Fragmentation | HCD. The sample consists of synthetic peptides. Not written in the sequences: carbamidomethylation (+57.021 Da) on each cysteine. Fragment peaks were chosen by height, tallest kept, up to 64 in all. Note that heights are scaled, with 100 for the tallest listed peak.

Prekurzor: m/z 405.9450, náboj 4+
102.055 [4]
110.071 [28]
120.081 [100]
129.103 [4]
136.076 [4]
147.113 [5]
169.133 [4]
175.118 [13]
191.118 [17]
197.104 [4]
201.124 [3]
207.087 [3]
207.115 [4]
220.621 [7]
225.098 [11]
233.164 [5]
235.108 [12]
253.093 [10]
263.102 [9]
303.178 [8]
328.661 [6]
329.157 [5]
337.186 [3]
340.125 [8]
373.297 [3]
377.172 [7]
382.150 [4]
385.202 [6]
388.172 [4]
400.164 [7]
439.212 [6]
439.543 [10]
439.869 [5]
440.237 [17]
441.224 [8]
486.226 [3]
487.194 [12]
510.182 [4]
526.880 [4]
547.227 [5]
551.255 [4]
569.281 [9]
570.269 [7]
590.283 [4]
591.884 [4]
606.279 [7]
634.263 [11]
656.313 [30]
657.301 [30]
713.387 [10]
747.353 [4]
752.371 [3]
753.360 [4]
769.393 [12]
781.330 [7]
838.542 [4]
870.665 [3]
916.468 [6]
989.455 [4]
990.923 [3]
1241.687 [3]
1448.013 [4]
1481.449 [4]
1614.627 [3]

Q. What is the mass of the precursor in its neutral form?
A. 1619.751 Da, the result of (m/z minus 1.00728) times 4.

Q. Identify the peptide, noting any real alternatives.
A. AFSHDFFLSEHQR
Reliability: 0.99
Runners-up: n/a

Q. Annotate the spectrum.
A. 102.055: immonium E, 110.071: immonium H, 120.081: immonium F, 175.118: y1, 191.118: a2, 197.104: int. SH-CO, 201.124: int. LS, 207.087: int. SH-H2O, 207.115: int. FS-CO, 220.621: y3^2, 225.098: int. SH, 235.108: int. FS, 253.093: int. HD, 263.102: int. DF, 303.178: y2, 328.661: y5^2, 340.125: int. SHD, 385.202: y6^2, 400.164: int. HDF, 439.212: y10^3, 439.543: y10^3 isotope, 440.237: y3, 487.194: int. FSHD, 569.281: y4, 656.313: y5, 752.371: y6-NH3, 769.393: y6, 916.468: y7

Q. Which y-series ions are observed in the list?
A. y1, y2, y3, y4, y5, y6, y7 and y10.

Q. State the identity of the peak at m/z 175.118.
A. The signal at m/z 175.118 is annotated y1: the last residue (R), charge 1+.